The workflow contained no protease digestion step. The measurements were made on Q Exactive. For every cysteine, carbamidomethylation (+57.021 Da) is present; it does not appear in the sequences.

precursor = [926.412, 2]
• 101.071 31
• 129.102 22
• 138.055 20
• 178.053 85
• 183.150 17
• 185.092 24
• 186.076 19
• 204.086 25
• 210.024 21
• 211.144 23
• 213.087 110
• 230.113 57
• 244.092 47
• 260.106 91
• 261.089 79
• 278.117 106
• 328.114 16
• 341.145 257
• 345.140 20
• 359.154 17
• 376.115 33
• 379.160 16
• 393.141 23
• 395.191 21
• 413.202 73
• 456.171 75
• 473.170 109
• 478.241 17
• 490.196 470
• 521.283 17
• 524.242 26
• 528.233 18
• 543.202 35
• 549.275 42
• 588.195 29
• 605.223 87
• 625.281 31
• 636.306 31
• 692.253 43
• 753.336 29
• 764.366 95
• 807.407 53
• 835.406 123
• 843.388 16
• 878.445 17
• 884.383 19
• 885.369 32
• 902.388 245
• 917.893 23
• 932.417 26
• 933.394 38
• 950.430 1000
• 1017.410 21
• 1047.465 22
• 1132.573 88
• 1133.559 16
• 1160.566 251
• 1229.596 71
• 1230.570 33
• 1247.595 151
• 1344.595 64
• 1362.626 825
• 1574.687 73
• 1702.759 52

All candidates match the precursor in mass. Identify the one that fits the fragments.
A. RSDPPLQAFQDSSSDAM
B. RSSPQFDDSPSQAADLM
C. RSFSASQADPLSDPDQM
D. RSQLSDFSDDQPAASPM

Candidate C, RSFSASQADPLSDPDQM. The number of matched b and y ions is 1 for A, 2 for B, 19 for C and 1 for D.

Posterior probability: 99%
Annotated peaks:
m/z 101.071: immonium Q
m/z 183.150: int(PL-CO)
m/z 185.092: int(DP-CO)
m/z 211.144: int(PL)
m/z 213.087: int(DP)
m/z 244.092: int(DQ)
m/z 260.106: y2-H2O
m/z 261.089: y2-NH3
m/z 278.117: y2
m/z 328.114: int(DPD)
m/z 341.145: int(PDQ)
m/z 376.115: y3-NH3
m/z 393.141: y3
m/z 413.202: int(DPLS)
m/z 456.171: int(DPDQ)
m/z 473.170: y4-NH3
m/z 478.241: b4
m/z 490.196: y4
m/z 521.283: a5
m/z 524.242: b10++
m/z 549.275: b5
m/z 588.195: y5-NH3
m/z 605.223: y5
m/z 625.281: int(PLSDPD)
m/z 636.306: b6
m/z 692.253: y6
m/z 764.366: b7
m/z 807.407: a8
m/z 835.406: b8
m/z 884.383: y8-H2O
m/z 885.369: y8-NH3
m/z 902.388: y8
m/z 917.893: parent-NH3++
m/z 932.417: b9-H2O
m/z 933.394: b9-NH3
m/z 950.430: b9
m/z 1017.410: y9
m/z 1132.573: a11
m/z 1160.566: b11
m/z 1229.596: b12-H2O
m/z 1230.570: b12-NH3
m/z 1247.595: b12
m/z 1344.595: b13-H2O
m/z 1362.626: b13
m/z 1574.687: b15
m/z 1702.759: b16